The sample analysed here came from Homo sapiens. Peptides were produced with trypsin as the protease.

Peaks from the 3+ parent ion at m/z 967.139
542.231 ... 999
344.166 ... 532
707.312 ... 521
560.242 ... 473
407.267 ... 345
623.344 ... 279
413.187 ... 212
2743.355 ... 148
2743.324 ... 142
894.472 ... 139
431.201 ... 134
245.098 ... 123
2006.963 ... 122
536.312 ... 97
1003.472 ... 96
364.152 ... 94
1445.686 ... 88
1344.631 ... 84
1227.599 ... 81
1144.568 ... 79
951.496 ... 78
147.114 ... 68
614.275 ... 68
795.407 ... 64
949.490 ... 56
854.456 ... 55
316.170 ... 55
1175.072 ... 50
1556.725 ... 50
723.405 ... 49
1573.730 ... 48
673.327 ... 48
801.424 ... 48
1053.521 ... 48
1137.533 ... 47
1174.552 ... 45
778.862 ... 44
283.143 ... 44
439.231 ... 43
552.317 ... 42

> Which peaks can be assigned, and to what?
{"y1": 147.114, "y5": 673.327, "y6": 801.424, "y9": 1144.568, "y11": 1344.631, "y12": 1445.686, "y13": 1573.730, "y17++": 1003.472, "y20++": 1174.552, "y24": 2743.324, "b4": 439.231, "b5": 552.317, "b7": 795.407, "b8": 894.472, "b9": 951.496, "b11": 1227.599, "y13-NH3": 1556.725, "y13-NH3++": 778.862, "int PAN": 283.143, "int TDF": 364.152}

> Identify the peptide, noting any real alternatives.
{"[Carbamidomethyl]-VPANLENVGFEVQTAEDDLKTDFYK": 0.90}

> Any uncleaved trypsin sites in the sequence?
1, located after K20.

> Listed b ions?
b4, b5, b7, b8, b9 and b11.

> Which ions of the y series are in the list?
y1, y5, y6, y9, y11, y12, y13, y17, y20 and y24.